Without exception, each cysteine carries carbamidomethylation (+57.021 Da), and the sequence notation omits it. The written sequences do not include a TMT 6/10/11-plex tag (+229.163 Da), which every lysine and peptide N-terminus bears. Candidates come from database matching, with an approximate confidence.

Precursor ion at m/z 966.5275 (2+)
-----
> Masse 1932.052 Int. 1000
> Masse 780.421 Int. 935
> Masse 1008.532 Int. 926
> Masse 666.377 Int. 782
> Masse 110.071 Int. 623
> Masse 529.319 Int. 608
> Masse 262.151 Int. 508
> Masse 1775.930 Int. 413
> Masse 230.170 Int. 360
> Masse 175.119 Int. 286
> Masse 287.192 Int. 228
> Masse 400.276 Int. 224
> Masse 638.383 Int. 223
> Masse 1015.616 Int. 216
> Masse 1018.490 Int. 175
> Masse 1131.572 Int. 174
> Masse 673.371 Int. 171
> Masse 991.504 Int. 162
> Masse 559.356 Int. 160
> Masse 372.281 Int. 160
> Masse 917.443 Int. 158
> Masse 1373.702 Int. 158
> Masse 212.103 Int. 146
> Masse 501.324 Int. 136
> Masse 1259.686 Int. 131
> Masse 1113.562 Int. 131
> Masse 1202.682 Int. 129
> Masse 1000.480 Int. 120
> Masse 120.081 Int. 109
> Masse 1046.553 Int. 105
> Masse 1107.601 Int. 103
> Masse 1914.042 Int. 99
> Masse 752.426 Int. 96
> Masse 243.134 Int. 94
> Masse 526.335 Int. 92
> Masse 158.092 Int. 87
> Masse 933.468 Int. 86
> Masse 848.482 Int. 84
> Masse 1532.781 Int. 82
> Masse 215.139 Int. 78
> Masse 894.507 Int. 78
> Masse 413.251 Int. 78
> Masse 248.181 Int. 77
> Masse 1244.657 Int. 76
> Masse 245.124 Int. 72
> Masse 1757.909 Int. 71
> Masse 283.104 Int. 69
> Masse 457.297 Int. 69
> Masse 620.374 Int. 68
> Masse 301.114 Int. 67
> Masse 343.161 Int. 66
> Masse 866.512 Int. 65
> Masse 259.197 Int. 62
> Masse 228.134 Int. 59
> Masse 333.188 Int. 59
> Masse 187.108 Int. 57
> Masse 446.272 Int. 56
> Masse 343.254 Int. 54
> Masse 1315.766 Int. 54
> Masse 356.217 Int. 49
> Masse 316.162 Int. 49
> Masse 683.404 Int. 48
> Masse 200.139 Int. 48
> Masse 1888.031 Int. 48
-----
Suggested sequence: GLGTDEDTLIEILASR 0.99
Mass error: -0.5 ppm
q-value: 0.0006
Source protein: Annexin A1 (ANXA1, P04083)
Position in protein: 129-144
Organism: Homo sapiens
Precursor neutral mass: 1931.040 Da
Peak labels: 175.119 y1, 262.151 y2, 333.188 y3, 446.272 y4, 559.356 y5, 1015.616 y9, 1259.686 y11, 1532.781 y14, 287.192 b1, 400.276 b2, 457.297 b3, 673.371 b5, 917.443 b7, 1018.490 b8, 1131.572 b9, 1244.657 b10, 1373.702 b11, 158.092 y1-NH3, 245.124 y2-NH3, 316.162 y3-NH3, 1000.480 b8-H2O, 1113.562 b9-H2O, 259.197 a1, 372.281 a2, 1932.052 precursor, 356.217 internal-LIE, 230.170 whole tag

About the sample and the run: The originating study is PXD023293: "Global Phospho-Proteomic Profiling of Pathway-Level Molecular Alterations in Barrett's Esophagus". Sample organism: Homo sapiens. Conditions of this sample: material: esophageal biopsy; multiplexed: Barrett's esophagus, paired adjacent normal and non-Barrett's control biopsies. For digestion, trypsin was used. Instrument used: Q Exactive HF-X. Note that fragments of known charge are reported as if singly charged.